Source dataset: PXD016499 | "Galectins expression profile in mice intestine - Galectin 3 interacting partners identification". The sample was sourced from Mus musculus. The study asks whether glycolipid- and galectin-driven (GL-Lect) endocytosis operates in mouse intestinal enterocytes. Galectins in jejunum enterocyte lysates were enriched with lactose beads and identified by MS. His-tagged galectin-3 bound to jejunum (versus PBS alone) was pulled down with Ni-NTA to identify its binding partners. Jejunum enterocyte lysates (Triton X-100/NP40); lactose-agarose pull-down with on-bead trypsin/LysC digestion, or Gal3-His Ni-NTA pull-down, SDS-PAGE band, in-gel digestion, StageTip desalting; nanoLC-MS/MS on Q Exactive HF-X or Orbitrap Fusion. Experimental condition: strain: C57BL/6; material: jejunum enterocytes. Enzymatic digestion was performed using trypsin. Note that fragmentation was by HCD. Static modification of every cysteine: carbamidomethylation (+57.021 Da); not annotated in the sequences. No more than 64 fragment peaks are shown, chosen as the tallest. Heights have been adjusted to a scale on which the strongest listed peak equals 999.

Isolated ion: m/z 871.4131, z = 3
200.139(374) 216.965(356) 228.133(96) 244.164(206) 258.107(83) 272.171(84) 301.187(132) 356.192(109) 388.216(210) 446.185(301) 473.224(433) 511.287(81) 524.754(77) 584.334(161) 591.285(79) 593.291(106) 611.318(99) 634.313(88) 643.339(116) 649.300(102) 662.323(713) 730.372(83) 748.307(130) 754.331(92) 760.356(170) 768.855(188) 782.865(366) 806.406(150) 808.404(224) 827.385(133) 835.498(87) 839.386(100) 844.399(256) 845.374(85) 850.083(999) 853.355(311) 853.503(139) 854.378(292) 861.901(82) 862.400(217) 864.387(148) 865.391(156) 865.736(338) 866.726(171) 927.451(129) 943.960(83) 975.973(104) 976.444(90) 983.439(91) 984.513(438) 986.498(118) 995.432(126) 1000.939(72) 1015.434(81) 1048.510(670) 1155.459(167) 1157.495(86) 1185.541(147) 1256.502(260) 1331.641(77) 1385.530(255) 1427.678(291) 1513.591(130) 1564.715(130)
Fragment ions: 850.083 (parent-CH4SO 3+), 662.323 (b6), 1048.510 (y10), 984.513 (y10-CH4SO), 782.865 (b15 2+), 865.736 (parent-NH3 3+), 1427.678 (b14), 388.216 (y4), 244.164 (y2), 584.334 (y6), 865.391 (parent-H2O 3+), 1185.541 (b12), 301.187 (y3), 1564.715 (b15), 927.451 (b9), 593.291 (b12 2+), 975.973 (y19 2+), 839.386 (b8-NH3), 730.372 (y7-NH3), 943.960 (y19-CH4SO 2+), 591.285 (b5), 524.754 (y10 2+)
Candidates, best first:
* REAAYAPPASGNQNHPGM[Oxidation]YPVSGPK (confidence 0.90)
Formula: C113H170N34O36S; Calculated mass: 2611.2238 Da; Precursor error: -2.4 ppm; Backbone bonds with an ion: 10 of 24; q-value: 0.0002; Organism: Mus musculus; Order taken from the database: R1-Y5, P7-A9, S10-N12, Q13-N14, P16-Y19, P20-V21, P24-K25